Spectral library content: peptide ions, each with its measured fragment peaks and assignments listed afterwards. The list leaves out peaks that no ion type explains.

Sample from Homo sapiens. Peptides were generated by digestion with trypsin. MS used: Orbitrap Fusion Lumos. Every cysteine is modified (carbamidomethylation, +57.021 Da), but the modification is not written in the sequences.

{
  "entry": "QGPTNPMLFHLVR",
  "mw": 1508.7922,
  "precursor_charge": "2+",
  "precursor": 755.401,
  "mass": [158.092, 175.119, 186.088, 387.272, 506.792, 524.334, 671.395, 746.394, 784.483, 915.516, 1012.575, 1126.619],
  "int": [4, 21, 5, 6, 7, 9, 10, 29, 14, 11, 100, 15],
  "ion": ["a2", "y1", "b2", "y3", "y8++", "y4", "y5", "parent-H2O++", "y6", "y7", "y8", "y9"]
}
Reliability: very strong

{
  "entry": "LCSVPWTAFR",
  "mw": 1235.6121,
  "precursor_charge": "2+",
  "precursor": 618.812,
  "mass": [133.042, 175.118, 187.107, 230.059, 246.126, 248.070, 256.143, 274.121, 284.137, 322.187, 329.127, 343.143, 347.138, 361.154, 385.186, 389.205, 393.223, 442.211, 456.223, 494.271, 680.350, 759.389, 760.377, 777.402, 876.470, 963.502, 1123.532],
  "int": [2, 4, 8, 2, 6, 2, 1, 20, 2, 1, 6, 21, 2, 12, 1, 6, 2, 5, 2, 4, 4, 1, 4, 100, 8, 49, 5],
  "ion": ["imm C(cam)", "y1", "int SV", "int CS-H2O", "a2", "int CS", "int PW-CO", "b2", "int PW", "y2", "int CSV-H2O", "b3-H2O", "int CSV", "b3", "int PWT", "y6++", "y3", "b4-H2O", "int PWTA", "y4", "y5", "y6-H2O", "y6-NH3", "y6", "y7", "y8", "y9"]
}
Reliability: very strong

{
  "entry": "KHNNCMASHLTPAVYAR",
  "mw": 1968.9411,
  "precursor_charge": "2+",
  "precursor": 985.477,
  "mass": [175.118, 266.161, 380.203, 409.218, 676.375, 768.289, 777.421, 785.312, 795.878, 852.895, 856.356, 890.507, 921.425, 943.379, 976.465, 976.965, 1027.563, 1080.424, 1114.594, 1185.632, 1193.518, 1276.560, 1294.573, 1316.674, 1476.706, 1590.738, 1704.779],
  "int": [20, 16, 12, 23, 100, 9, 45, 12, 9, 36, 16, 45, 91, 14, 30, 48, 54, 11, 52, 47, 26, 12, 29, 29, 23, 29, 39],
  "ion": ["y1", "b2", "b3", "y3", "y6", "b6-NH3", "y7", "b6", "y14++", "y15++", "b7", "y8", "y16++", "b8", "parent-H2O++", "parent-NH3++", "y9", "b9", "y10", "y11", "b10", "b11-H2O", "b11", "y12", "y13", "y14", "y15"]
}
Reliability: very strong